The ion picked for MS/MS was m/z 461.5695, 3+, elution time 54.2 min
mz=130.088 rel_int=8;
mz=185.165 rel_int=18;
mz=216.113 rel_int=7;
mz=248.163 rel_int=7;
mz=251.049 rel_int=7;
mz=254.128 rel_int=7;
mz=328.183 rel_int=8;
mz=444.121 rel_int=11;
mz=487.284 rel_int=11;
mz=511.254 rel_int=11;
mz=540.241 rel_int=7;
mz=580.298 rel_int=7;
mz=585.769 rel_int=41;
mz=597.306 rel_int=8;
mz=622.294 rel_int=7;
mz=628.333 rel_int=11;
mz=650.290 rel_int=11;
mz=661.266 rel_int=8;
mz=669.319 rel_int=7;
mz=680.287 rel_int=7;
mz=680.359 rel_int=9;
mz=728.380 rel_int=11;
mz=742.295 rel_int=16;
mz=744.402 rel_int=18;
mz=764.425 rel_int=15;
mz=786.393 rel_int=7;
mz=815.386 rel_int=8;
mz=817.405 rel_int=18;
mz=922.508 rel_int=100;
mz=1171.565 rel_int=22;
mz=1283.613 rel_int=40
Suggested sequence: VLDSSHFSVYTK (0.99)
Mods: none | Chemical formula: C63H95N15O20 | Calculated monoisotopic mass: 1381.6878 Da | Error: -0.8 ppm | From protein: Cation-transporting ATPase (D915_003761, A0A4E0RDJ6) | Location: 620-631 | Taxon: Fasciola hepatica | Order not shown by the fragments: S4-H6, S8-Y10, T11-K12
Fragment ions: 585.769 = y10²⁺, 1283.613 = y11, 185.165 = a2, 744.402 = y6, 130.088 = y1-NH3, 328.183 = b3, 786.393 = b7, 248.163 = y2, 580.298 = y5-NH3

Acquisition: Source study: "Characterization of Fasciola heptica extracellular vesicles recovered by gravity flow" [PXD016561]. The specimen is from Fasciola hepatica. Sample conditions: material: extracellular vesicles from excretory-secretory products; time: adult stage, 5 h culture; extract: gravity flow dialysis isolation. Protein digestion was performed with trypsin.